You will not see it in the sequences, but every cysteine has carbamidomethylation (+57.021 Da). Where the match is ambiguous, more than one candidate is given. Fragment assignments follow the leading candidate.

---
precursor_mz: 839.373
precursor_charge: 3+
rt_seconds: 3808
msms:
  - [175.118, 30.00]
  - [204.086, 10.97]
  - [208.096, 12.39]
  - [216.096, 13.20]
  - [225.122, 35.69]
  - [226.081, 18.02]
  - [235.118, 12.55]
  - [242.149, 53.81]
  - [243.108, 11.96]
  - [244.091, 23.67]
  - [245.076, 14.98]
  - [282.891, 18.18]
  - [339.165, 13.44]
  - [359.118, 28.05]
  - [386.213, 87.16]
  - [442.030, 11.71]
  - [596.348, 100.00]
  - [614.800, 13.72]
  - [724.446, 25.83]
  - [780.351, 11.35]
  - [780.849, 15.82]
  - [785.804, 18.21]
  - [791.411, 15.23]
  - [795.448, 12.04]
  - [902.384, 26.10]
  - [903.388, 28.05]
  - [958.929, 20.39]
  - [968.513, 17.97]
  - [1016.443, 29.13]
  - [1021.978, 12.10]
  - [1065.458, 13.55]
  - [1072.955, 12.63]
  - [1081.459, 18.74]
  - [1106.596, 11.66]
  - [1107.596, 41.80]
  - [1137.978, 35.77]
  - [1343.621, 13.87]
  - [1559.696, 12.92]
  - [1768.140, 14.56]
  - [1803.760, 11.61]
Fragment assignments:
  175.118 y1
  216.096 internal NE-CO
  225.122 b2-NH3
  226.081 internal NE-H2O
  242.149 b2
  243.108 internal QN
  244.091 internal NE
  245.076 internal ED
  339.165 b3-NH3
  359.118 internal NED
  386.213 y3
  596.348 y5
  614.800 y10²⁺
  724.446 y6
  780.351 y13²⁺
  780.849 y13²⁺ 13C
  902.384 y15²⁺
  958.929 y16²⁺
  968.513 y8
  1016.443 y17²⁺
  1137.978 y19²⁺
  1343.621 y11
  1559.696 y13
  1803.760 y15
Top hit: LQNEDLDESEDEMEDKPIPNR - very strong, 99%
Modified residues: none
Molecular formula: C102H162N28O44S
Cleavages seen: 12 of 20
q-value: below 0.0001
Protein: ArfGAP with SH3 domain, ankyrin repeat and PH domain 2b (asap2b, A0A671VZ50)
Position in protein: 693-713
Organism: Sparus aurata
Precursor neutral mass: 2515.097 Da

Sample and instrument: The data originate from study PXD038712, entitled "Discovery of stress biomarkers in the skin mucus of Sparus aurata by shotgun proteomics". Derived from Sparus aurata. Experimental condition: material: skin mucus; treatment: hypoxia. Proteins were subjected to digestion with trypsin. The experiment used Q Exactive as its mass spectrometer.